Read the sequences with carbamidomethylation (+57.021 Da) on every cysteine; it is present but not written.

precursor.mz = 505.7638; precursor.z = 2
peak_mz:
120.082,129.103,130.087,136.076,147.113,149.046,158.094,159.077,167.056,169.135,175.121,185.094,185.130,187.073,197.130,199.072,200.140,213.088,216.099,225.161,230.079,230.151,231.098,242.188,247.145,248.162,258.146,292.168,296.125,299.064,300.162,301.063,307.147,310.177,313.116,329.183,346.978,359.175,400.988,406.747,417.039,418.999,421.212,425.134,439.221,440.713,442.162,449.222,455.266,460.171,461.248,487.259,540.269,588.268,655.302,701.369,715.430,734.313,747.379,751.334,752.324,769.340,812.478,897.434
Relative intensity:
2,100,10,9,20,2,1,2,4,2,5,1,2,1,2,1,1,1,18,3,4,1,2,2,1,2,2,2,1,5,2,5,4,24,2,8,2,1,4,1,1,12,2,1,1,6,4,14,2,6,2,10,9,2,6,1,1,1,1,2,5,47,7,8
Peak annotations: {"147.11": "y1 +K", "310.18": "y2 +Y", "439.22": "y3 +E", "540.27": "y4 +T", "655.30": "y5 +D", "769.34": "y6 +N", "897.43": "y7 +K", "449.22": "y7^2", "242.19": "b2 +LK", "129.10": "y1-H2O", "130.09": "y1-NH3", "292.17": "y2-H2O", "421.21": "y3-H2O", "751.33": "y6-H2O", "440.71": "y7-NH3^2", "225.16": "b2-NH3", "213.09": "int(TE-H2O)", "230.08": "int(ND)", "231.10": "int(TE)", "460.17": "int(NDTE)", "136.08": "Imm-Y"}
Best hit: LKNDTEYK (confidence 99%)
Mods: none
Formula: C44H71N11O16
Calculated monoisotopic mass: 1009.5080 Da
Mass error: +5.0 ppm
From protein: Small ribosomal subunit protein eS7y (RPS7B, Q9M885)
Precursor neutral mass: 1009.513 Da
Residues whose order the peaks leave open: none

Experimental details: Organism: Arabidopsis thaliana. Sample details: strain: Col-0; genotype: wild type; material: seedlings (cotyledons); treatment: lincomycin; time: 6 days after sowing; extract: soluble protein fraction. Proteolysis was carried out with trypsin. The instrument was Q Exactive.